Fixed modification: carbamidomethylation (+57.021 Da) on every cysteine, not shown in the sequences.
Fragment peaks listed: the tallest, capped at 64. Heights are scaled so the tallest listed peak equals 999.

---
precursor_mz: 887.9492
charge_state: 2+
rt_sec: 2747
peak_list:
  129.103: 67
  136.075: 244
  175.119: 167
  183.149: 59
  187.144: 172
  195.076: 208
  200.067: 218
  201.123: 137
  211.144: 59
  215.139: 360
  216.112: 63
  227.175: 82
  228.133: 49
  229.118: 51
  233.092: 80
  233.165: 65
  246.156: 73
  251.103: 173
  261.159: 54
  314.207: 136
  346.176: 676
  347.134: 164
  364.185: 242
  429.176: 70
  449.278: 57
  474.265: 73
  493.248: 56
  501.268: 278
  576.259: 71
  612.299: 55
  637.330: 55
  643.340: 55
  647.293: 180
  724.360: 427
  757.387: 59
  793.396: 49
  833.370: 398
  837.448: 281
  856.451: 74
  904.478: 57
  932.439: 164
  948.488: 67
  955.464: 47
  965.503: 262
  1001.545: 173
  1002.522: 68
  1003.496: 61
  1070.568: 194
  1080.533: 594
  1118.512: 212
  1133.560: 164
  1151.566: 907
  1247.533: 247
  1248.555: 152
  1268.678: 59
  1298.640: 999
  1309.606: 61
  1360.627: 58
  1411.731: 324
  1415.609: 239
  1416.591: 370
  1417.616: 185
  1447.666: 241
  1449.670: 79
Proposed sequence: YSLLFADQLSYEVAR [90%]
Formula: C82H123N19O25
Calculated mass: 1773.8938 Da
Explained intensity: 54%
Cleavages seen: 12 of 14
Source protein: E3 ubiquitin-protein ligase RNF213 (RNF213, Q63HN8)
Residues whose order the peaks leave open: Y1-S2, E12-V13
Ion assignments:
  1298.640 y11
  1151.566 y10
  346.176 b3-H2O
  1080.533 y9
  724.360 y6
  1411.731 y12
  837.448 y7
  965.503 y8
  136.075 imm(Y)
  364.185 b3
  251.103 b2
  175.119 y1
  1133.560 y10-H2O
  201.123 internal-SL
  314.207 internal-SLL
  227.175 internal-LL
  233.092 b2-H2O
  474.265 y4
  246.156 y2
  948.488 y8-NH3
  233.165 internal-LF-CO
  637.330 y5
  261.159 internal-LF
  229.118 internal-EV

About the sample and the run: Sample from Homo sapiens. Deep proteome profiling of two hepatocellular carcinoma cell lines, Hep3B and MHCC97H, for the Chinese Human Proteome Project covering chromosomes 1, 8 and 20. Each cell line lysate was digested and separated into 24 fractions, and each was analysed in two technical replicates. Sample conditions: run type: fraction series; strain: MHCC97H; material: cells; health: hepatocellular carcinoma; method: Q Exactive, data-dependent LC-MS/MS; fraction: fraction 12. Precursors were fragmented using HCD.